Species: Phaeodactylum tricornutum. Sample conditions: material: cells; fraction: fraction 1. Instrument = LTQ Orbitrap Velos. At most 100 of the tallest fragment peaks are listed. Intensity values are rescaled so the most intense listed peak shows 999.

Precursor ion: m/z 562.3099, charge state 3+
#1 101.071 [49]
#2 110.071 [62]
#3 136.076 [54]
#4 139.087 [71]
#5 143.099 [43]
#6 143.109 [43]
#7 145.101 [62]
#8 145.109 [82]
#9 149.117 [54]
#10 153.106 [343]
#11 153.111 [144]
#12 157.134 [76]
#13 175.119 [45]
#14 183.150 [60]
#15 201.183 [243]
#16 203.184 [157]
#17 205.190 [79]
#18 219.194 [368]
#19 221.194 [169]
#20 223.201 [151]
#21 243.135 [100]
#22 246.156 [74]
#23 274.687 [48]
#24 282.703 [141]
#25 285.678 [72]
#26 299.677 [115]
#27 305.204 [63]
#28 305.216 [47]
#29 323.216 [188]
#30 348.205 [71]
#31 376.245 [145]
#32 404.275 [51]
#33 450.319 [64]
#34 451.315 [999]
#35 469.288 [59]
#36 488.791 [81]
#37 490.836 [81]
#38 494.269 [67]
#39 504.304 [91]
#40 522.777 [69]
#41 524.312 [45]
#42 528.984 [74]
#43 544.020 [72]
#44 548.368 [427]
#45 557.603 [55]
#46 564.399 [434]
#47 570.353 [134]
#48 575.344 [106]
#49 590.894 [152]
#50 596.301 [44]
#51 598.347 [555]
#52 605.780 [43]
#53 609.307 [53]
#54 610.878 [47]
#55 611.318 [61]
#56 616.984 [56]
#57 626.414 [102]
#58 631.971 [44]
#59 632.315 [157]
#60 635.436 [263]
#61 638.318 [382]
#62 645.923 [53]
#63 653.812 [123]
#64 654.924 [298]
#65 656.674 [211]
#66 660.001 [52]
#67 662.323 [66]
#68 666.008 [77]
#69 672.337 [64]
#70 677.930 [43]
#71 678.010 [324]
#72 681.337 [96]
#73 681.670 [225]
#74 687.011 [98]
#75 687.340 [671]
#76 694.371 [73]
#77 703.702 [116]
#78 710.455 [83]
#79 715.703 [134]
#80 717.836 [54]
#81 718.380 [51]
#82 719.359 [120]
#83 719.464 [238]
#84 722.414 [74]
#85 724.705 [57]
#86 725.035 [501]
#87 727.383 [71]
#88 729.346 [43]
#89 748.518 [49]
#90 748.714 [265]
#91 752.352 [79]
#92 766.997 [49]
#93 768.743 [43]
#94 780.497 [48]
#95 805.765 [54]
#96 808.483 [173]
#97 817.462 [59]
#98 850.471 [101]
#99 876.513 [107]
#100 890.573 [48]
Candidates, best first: no peptide assigned
Neutral mass: 1683.908 Da